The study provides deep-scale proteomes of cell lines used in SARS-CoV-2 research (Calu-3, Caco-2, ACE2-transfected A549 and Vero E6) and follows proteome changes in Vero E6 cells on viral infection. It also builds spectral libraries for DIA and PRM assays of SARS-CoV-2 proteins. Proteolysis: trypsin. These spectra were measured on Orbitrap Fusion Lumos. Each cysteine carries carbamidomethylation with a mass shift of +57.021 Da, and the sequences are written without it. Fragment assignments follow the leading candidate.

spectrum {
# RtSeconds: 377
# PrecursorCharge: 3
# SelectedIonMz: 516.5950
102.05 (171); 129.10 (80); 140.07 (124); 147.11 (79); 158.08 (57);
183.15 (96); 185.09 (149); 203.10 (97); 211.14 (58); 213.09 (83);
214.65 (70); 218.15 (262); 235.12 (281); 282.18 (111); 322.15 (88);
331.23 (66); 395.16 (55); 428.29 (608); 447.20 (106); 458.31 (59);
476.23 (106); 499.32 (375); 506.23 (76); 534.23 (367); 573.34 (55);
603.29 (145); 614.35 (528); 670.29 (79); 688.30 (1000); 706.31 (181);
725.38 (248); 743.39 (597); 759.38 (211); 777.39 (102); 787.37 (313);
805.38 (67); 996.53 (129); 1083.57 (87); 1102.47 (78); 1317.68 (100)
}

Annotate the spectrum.
y1 147.11; y2 218.15; y3 331.23; y4 428.29; y4^2 214.65; y5 499.32; y6 614.35; y7 743.39; y10 996.53; y11 1083.57; y13 1317.68; b7 706.31; b8 805.38; y1-18 129.10; y7-18 725.38; b2-18 213.09; b4-18 447.20; b5-18 534.23; b7-18 688.30; b8-18 787.37; b11-18 1102.47; a1 102.05; a2 203.10; a8 777.39; int(PI-28) 183.15; int(SP) 185.09; int(PI) 211.14; int(PH) 235.12; int(API) 282.18; int(PHS) 322.15; int(PHSPG) 476.23

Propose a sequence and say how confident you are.
1. ETPHSPGVEDAPIAK (0.99)

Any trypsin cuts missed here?
Zero missed sites.

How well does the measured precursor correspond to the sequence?
The mass error is +0.3 ppm, as the calculated m/z is 516.5949.